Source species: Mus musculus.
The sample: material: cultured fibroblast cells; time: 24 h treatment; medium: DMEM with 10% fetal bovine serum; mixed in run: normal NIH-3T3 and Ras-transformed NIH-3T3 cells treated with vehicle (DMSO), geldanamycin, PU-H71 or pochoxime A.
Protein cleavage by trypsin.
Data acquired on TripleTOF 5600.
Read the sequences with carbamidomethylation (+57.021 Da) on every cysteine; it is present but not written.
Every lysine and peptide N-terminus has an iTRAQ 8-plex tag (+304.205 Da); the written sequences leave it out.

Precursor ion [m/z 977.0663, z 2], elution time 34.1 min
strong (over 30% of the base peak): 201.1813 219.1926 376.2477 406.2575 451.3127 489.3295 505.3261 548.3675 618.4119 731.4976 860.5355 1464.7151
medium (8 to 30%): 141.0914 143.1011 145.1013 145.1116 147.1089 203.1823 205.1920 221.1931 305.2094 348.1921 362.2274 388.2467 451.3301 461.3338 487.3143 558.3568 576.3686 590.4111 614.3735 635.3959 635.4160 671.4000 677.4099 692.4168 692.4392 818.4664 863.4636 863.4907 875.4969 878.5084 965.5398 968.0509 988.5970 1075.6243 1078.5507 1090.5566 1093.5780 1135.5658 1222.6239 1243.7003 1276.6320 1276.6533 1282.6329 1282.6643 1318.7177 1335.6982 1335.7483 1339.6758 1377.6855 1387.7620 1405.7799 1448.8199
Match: TVIIEQSWGSPK (high)
Mods: only the fixed ones | Elemental formula: C75[13C]14H145N21[15N]2O25 | Monoisotopic mass: 1952.1192 Da | Cleavages seen: 11 of 11 | Source protein: 60 kDa heat shock protein, mitochondrial (Hspd1, P63038) | Protein's organism: Mus musculus | Measured neutral mass: 1952.118 Da
Marked peaks:
305.21 → tag ion
406.26 → b1
451.31 → y1
487.31 → b2-H2O
505.33 → b2
548.37 → y2
590.41 → a3
618.41 → b3
635.40 → y3
692.42 → y4
731.50 → b4
860.54 → b5
878.51 → y5
965.54 → y6
968.05 → precursor-H2O++
988.60 → b6
1075.62 → b7
1093.58 → y7
1222.62 → y8
1243.70 → b8-H2O
1318.72 → b9
1335.70 → y9
1387.76 → b10-H2O
1405.78 → b10
1448.82 → y10